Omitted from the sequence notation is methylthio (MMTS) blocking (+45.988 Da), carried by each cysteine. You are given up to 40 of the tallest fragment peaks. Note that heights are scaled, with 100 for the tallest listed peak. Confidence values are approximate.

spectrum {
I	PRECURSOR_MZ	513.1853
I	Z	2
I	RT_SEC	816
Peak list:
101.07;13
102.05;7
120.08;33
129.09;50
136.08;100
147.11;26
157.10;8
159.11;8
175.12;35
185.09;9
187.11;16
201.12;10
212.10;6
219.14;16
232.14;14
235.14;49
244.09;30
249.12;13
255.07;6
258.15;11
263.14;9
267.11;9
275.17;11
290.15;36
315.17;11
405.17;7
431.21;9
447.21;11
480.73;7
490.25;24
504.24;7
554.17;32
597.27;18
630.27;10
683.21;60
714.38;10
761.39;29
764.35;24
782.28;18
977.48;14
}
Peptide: AGDVECDDR 0.99
Calculated monoisotopic mass: 1024.3590 Da
Precursor error: -2.9 ppm
Bonds covered: 6 of 8
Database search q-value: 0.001
From protein: Histone acetyltransferase KAT7 (EOD39_9764, A0A444TZU8)
Residues: 613-621
Measured neutral mass: 1024.356 Da
Order not fixed by the main ion series: A1-D3
Identified fragments:
175.12 y1
290.15 y2
405.17 y3
554.17 y4
683.21 y5
782.28 y6
244.09 b3
101.07 a2

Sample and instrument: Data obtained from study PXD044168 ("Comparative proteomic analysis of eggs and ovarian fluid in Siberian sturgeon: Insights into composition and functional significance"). Taxon: Acipenser baerii. Peptides were generated by digestion with trypsin. Data were collected on Orbitrap Exploris 480.